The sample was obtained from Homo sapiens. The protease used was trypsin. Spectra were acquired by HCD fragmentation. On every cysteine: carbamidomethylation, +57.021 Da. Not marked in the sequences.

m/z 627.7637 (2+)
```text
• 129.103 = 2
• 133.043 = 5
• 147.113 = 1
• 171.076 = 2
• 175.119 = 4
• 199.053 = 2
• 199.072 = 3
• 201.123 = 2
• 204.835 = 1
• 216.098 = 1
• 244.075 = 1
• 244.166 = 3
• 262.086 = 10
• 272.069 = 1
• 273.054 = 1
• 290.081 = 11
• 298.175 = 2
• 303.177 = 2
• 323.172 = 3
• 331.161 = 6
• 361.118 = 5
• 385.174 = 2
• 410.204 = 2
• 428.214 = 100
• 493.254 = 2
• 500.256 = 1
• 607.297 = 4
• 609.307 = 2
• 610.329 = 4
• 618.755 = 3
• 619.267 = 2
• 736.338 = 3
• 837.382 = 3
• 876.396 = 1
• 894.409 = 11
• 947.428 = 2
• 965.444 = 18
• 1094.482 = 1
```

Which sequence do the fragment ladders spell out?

Neutral precursor mass: 1253.513 Da, from m/z 627.7637 at charge 2+.

The y series is read from the C-terminus and starts from water plus a proton (19.018):
y1 175.119: +156.101 = R
y2 303.177: +128.058 = Q
y3 493.254: +190.077 = W(+3.99)
y4 607.297: +114.043 = N
y5 736.338: +129.041 = E
y6 837.382: +101.044 = T
y7 894.409: +57.027 = G
y8 965.444: +71.035 = A
y9 1094.482: +129.038 = E
Step from the last y ion to MH+: 160.04 = C(+57.02)

The b series is read from the N-terminus and starts from a proton (1.007):
b2 290.081: +289.074 = perhaps C(+57.02) + E (order unknown)
b3 361.118: +71.037 = A

Matched to CEAGTENW(kyn)QR, 1253.509 Da calc.

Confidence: 90%
Peak identities: y1 (175.119), y2 (303.177), y3 (493.254), y4 (607.297), y5 (736.338), y6 (837.382), y7 (894.409), y8 (965.444), y9 (1094.482), b2 (290.081), b3 (361.118), y7-H2O (876.396), y8-H2O (947.428), b2-H2O (272.069), a1 (133.043), a2 (262.086), p-H2O 2+ (618.755)